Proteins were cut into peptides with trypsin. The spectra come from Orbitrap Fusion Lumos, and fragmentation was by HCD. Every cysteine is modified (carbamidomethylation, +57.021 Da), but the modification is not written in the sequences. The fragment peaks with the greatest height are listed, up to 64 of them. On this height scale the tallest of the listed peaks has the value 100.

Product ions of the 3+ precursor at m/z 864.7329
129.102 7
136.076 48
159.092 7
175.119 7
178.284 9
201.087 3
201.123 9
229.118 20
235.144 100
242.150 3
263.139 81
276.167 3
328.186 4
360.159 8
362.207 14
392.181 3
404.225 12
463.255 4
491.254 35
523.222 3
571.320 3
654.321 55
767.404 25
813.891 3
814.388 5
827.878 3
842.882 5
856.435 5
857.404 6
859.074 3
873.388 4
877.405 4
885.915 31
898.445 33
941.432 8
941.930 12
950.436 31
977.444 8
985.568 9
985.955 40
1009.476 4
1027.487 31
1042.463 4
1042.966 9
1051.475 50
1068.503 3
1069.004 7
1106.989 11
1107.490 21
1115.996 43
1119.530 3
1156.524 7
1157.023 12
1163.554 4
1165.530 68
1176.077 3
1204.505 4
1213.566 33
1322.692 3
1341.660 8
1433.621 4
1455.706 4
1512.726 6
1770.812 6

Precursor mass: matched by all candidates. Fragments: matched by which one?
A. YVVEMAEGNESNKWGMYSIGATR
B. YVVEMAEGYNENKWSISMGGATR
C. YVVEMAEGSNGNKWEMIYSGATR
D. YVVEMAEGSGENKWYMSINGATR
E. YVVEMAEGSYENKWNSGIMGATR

Result: C, YVVEMAEGSNGNKWEMIYSGATR. For the b and y ions, the match counts are 16 for A, 16 for B, 23 for C, 15 for D and 15 for E.

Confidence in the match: 0.99
Assigned peaks:
imm(Y) 136.076
imm(W) 159.092
y1 175.119
int(AE) 201.087
int(VE-CO) 201.123
int(VE) 229.118
a2 235.144
b2 263.139
y2 276.167
int(VVE) 328.186
int(VEM) 360.159
b3 362.207
y4 404.225
a4 463.255
b4 491.254
y6 654.321
y7 767.404
y14^2 813.891
y14^2+i 814.388
y15^2 857.404
y16-NH3^2 877.405
y16^2 885.915
y8 898.445
y17-H2O^2 941.432
y17-NH3^2 941.930
y17^2 950.436
y18-NH3^2 977.444
y18^2 985.955
y9-H2O 1009.476
y9 1027.487
b18-H2O^2 1042.463
b18-NH3^2 1042.966
b18^2 1051.475
y20-H2O^2 1106.989
y20-NH3^2 1107.490
y20^2 1115.996
y21-H2O^2 1156.524
y21-NH3^2 1157.023
y21^2 1165.530
y10 1213.566
y11 1341.660
y12 1455.706
y13 1512.726
y16 1770.812